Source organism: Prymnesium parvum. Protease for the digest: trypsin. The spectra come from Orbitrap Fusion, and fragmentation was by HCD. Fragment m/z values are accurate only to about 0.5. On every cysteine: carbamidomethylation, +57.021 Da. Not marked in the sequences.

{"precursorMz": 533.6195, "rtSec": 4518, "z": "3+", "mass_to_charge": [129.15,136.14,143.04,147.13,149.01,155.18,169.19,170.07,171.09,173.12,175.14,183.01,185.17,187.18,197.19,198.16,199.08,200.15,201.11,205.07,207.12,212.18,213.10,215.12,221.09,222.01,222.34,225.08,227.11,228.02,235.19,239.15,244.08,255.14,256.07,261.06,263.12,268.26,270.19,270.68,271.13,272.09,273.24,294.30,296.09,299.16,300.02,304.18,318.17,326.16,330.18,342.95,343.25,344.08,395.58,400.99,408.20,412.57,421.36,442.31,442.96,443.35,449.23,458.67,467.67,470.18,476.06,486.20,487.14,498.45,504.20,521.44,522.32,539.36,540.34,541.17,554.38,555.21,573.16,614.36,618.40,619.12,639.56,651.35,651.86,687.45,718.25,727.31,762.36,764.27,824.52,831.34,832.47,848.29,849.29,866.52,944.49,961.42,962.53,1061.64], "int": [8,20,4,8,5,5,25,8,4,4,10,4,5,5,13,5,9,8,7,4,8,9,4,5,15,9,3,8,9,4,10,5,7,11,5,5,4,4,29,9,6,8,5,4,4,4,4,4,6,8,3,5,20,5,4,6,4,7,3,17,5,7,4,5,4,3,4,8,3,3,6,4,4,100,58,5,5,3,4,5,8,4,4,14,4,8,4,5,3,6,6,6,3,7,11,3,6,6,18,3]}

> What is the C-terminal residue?
Arginine, symbol R.

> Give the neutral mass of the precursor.
Result 1597.837 Da; calc: (m/z − 1.00728) × 3.

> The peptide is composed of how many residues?
The peptide is 15 residues long.

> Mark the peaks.
ion	m/z
y1 +R	175.14
y3 +AP	343.25
y4 +V	442.31
y5 +P	539.36
y5^2	270.19
b5	486.20
b6 +K	614.36
b9 +FSL	961.42
y2-17	255.14
b5 M+1	487.14

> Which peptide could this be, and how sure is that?
SGPEDKFSLVPVAPR
Assignment confidence: 99%

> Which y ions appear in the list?
y1, y3, y4 and y5.

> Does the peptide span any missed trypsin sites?
n = 1; after K6.

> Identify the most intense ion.
Peak at m/z 539.36, assigned y5: the last 5 residues (PVAPR), charge 1+.